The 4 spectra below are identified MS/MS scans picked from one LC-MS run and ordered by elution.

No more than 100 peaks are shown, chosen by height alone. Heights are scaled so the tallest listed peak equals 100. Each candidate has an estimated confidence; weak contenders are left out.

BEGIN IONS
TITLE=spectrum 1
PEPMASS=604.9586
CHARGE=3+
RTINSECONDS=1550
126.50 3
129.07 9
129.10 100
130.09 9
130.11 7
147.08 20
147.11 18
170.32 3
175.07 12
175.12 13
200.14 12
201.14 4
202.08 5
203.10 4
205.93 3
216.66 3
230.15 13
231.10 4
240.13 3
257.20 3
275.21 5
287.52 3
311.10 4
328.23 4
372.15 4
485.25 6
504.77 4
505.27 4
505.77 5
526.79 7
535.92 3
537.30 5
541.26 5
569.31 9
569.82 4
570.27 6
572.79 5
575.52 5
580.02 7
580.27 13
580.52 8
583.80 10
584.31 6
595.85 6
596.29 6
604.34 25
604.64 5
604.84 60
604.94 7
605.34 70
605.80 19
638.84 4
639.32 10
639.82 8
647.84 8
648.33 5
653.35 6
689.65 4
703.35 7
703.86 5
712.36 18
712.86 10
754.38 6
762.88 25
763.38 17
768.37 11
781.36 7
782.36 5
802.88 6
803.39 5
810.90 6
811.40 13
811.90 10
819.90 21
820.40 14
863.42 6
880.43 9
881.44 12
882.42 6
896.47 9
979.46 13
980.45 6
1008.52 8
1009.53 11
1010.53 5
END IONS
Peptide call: SSNTEQNGVKDNNHLR
Assignment confidence: 99%
Elemental formula: C71H117N27O29
Mass error: +1.6 ppm
Cleavages seen: 11 of 15
Organism: Homo sapiens
Observed mass: 1811.854 Da
Assignments: y1 at 175.12, y5 at 653.35, y6 at 768.37, y7 at 896.47, y9 2+ at 526.79, y10 2+ at 583.80, y11 2+ at 647.84, y12 2+ at 712.36, y13 2+ at 762.88, y14 2+ at 819.90, y15 2+ at 863.42, b2 at 175.07, y11-NH3 2+ at 639.32, y12-H2O 2+ at 703.35, y14-H2O 2+ at 810.90, y14-NH3 2+ at 811.40, b4-H2O at 372.15, a2 at 147.08, y10 2+ iso1 at 584.31, y11-NH3 2+ iso1 at 639.82, y11 2+ iso1 at 648.33, y12-H2O 2+ iso1 at 703.86, y12 2+ iso1 at 712.86, y13 2+ iso1 at 763.38, y14-NH3 2+ iso1 at 811.90, y14 2+ iso1 at 820.40

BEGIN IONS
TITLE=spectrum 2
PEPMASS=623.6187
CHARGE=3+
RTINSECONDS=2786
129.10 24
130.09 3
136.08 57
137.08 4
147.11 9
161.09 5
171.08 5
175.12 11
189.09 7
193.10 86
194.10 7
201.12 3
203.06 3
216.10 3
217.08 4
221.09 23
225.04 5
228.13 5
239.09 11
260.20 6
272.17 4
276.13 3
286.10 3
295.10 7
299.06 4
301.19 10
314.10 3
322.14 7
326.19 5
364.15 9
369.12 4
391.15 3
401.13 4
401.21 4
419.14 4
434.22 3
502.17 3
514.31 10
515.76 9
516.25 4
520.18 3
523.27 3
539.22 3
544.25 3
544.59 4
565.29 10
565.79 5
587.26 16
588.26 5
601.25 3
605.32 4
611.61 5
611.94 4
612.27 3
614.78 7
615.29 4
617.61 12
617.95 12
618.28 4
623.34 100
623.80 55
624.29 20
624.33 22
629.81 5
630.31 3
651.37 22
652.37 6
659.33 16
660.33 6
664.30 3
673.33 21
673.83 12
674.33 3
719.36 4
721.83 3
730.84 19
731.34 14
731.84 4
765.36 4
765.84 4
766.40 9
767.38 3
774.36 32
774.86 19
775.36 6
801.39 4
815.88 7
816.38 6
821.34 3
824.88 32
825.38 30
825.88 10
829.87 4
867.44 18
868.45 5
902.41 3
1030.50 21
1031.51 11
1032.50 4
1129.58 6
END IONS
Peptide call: GYTSDSEVYTDHGRPGK
Assignment confidence: 99%
Elemental formula: C79H117N23O30
Mass error: +0.3 ppm
Cleavages seen: 13 of 16
Observed mass: 1867.834 Da
Assignments: y1 at 147.11, y3 at 301.19, y5 at 514.31, y6 at 651.37, y6 2+ at 326.19, y7 at 766.40, y8 at 867.44, y8 2+ at 434.22, y9 at 1030.50, y9 2+ at 515.76, y10 at 1129.58, y10 2+ at 565.29, y11 2+ at 629.81, y12 2+ at 673.33, y13 2+ at 730.84, y14 2+ at 774.36, y15 2+ at 824.88, b2 at 221.09, b3 at 322.14, y1-H2O at 129.10, y1-NH3 at 130.09, y13-H2O 2+ at 721.83, y14-H2O 2+ at 765.36, y14-NH3 2+ at 765.84, y15-H2O 2+ at 815.88, b8-H2O at 821.34, a2 at 193.10, p-H2O 3+ at 617.61, TS-CO internal at 161.09, TS-H2O internal at 171.08, TS internal at 189.09, SD internal at 203.06, SE internal at 217.08, imm. Y at 136.08, imm. Y iso1 at 137.08, a2 iso1 at 194.10, y9 2+ iso1 at 516.25, y10 2+ iso1 at 565.79, p-H2O 3+ iso1 at 617.95, p-H2O 3+ iso2 at 618.28, y11 2+ iso1 at 630.31, y6 iso1 at 652.37, y12 2+ iso1 at 673.83, y12 2+ iso2 at 674.33, y13 2+ iso1 at 731.34, y13 2+ iso2 at 731.84, y14 2+ iso1 at 774.86, y14 2+ iso2 at 775.36, y15-H2O 2+ iso1 at 816.38, y15 2+ iso1 at 825.38, y15 2+ iso2 at 825.88, y8 iso1 at 868.45, y9 iso1 at 1031.51

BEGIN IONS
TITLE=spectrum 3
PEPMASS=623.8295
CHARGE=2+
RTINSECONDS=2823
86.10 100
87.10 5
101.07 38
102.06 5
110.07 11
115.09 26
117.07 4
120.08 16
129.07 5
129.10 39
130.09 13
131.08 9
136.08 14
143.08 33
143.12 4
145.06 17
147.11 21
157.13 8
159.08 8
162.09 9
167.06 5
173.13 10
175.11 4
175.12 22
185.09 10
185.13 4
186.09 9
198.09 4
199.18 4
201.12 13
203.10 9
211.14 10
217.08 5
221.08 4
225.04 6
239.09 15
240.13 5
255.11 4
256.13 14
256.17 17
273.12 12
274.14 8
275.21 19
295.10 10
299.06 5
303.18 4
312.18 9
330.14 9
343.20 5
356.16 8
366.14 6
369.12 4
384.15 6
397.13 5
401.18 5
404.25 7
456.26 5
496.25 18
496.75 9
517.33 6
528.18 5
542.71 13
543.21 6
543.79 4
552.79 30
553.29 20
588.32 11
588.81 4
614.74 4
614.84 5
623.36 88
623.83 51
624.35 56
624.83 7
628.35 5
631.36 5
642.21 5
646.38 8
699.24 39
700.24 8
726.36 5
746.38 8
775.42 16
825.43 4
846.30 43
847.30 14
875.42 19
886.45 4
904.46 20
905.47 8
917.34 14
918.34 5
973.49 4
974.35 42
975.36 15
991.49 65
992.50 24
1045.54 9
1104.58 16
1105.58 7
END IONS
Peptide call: AALSEEELEKK
Assignment confidence: 99%
Elemental formula: C53H91N13O21
Mass error: -0.6 ppm
Cleavages seen: 9 of 10
Organism: Homo sapiens
Observed mass: 1245.644 Da
Assignments: y1 at 147.11, y2 at 275.21, y3 at 404.25, y4 at 517.33, y5 at 646.38, y6 at 775.42, y7 at 904.46, y8 at 991.49, y8 2+ at 496.25, y9 at 1104.58, y9 2+ at 552.79, b2 at 143.08, b3 at 256.17, b4 at 343.20, y1-H2O at 129.10, y1-NH3 at 130.09, y7-H2O at 886.45, y8-H2O at 973.49, y9-H2O 2+ at 543.79, a2 at 115.09, p 2+ at 623.83, imm. L/I at 86.10, imm. E at 102.06, imm. L/I iso1 at 87.10, y8 2+ iso1 at 496.75, y9 2+ iso1 at 553.29, y7 iso1 at 905.47, y8 iso1 at 992.50, y9 iso1 at 1105.58

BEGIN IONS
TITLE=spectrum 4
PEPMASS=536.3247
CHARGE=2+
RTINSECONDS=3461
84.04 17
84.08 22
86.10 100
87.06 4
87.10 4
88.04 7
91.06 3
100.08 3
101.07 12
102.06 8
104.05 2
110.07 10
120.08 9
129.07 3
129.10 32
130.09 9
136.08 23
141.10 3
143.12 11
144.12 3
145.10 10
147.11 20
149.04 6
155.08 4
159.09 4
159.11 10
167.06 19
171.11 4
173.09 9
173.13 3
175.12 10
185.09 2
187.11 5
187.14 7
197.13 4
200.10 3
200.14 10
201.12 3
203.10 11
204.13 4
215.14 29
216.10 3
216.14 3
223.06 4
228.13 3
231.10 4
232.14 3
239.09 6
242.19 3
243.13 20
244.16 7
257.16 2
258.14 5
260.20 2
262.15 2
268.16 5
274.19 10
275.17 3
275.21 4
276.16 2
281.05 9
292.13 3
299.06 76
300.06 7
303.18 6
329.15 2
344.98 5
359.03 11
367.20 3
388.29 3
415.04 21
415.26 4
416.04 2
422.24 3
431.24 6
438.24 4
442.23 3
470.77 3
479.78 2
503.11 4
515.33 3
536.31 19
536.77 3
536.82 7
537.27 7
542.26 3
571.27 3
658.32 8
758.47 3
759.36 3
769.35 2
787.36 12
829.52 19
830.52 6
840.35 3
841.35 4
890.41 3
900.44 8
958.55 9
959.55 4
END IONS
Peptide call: IEAQELLKK
Assignment confidence: 99%
Elemental formula: C48H86N12O15
Mass error: +1.2 ppm
Cleavages seen: 8 of 8
Organism: Homo sapiens
Observed mass: 1070.635 Da
Assignments: y1 at 147.11, y2 at 275.21, y3 at 388.29, y6 at 758.47, y7 at 829.52, y7 2+ at 415.26, y8 at 958.55, y8 2+ at 479.78, b2 at 243.13, b4 at 442.23, b5 at 571.27, y1-H2O at 129.10, y1-NH3 at 130.09, y8-H2O 2+ at 470.77, a2 at 215.14, EAQ internal at 329.15, imm. E-H2O at 84.04, imm. K-NH3 at 84.08, imm. L/I at 86.10, imm. Q at 101.07, imm. E at 102.06, imm. L/I iso1 at 87.10, a2 iso1 at 216.14, y7 iso1 at 830.52, y8 iso1 at 959.55

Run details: Species listed for the study: Homo sapiens and Mus musculus. Enzymatic digestion was performed using trypsin. Source instrument: Q Exactive.